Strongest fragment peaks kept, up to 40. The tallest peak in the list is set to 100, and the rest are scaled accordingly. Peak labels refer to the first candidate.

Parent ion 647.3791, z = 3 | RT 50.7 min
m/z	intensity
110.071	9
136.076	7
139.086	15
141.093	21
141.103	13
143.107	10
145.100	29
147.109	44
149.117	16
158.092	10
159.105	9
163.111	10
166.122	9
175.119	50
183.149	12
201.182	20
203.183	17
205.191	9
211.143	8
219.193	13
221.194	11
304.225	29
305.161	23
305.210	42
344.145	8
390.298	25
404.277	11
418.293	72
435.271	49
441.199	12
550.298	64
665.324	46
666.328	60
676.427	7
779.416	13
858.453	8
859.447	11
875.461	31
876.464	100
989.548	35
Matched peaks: none made
Leading candidate: no reliable match
Measured neutral mass: 1939.115 Da

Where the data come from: In terms of species, the sample is from Capra hircus. Digested with trypsin. Measurements were performed with Q Exactive HF as the instrument.